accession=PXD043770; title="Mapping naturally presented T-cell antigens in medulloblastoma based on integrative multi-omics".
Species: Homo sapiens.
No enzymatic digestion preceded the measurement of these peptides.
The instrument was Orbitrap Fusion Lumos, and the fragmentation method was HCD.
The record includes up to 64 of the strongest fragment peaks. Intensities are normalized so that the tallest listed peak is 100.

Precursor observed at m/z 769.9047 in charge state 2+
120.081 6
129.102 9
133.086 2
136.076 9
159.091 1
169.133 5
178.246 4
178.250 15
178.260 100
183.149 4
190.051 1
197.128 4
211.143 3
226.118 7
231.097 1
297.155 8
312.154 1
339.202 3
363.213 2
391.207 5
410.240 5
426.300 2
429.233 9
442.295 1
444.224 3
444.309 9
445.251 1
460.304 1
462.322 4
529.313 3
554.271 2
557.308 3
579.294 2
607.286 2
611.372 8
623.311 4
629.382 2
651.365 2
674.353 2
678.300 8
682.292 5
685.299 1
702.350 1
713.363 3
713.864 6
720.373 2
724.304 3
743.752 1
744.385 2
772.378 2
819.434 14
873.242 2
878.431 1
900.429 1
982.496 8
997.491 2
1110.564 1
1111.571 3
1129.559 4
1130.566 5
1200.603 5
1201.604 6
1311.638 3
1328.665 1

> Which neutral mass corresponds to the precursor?
1537.795 Da, which is the difference m/z − 1.00728 multiplied by 2.

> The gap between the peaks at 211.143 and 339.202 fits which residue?
Difference 128.059, in line with glutamine (Q) (residue mass 128.059).

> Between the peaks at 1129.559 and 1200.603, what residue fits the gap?
The residue matching the gap of 71.044 is alanine (A), residue mass 71.037.

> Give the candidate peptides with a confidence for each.
LPQAFYPVGHPVDV
Chance of being right: 0.99

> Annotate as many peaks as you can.
120.08 imm(F) | 136.08 imm(Y) | 183.15 a2 | 211.14 b2 | 297.16 int PQA | 312.15 int PVD | 339.20 b3 | 391.21 int PVGH | 410.24 b4 | 429.23 y4 | 444.22 int PQAF | 529.31 a5 | 557.31 b5 | 607.29 int PQAFY | 623.31 y6 | 702.35 b6-18 | 713.36 y13(2+) | 720.37 b6 | 819.43 y8 | 982.50 y9 | 1110.56 b10 | 1111.57 y10-18 | 1129.56 y10 | 1130.57 y10 M+1 | 1200.60 y11 | 1201.60 y11 M+1 | 1311.64 y12-17 | 1328.67 y12

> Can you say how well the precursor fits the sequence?
The calculated m/z is 769.9037, so the error is +1.3 ppm.

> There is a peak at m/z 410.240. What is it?
The ion b4 gives the peak at m/z 410.240; it corresponds to the first 4 residues (LPQA), charge 1+.

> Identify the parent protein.
Peptidyl-glycine alpha-amidating monooxygenase (PAM, P19021), residues 265 to 278.

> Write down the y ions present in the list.
y4, y6, y8, y9, y10, y11, y12 and y13.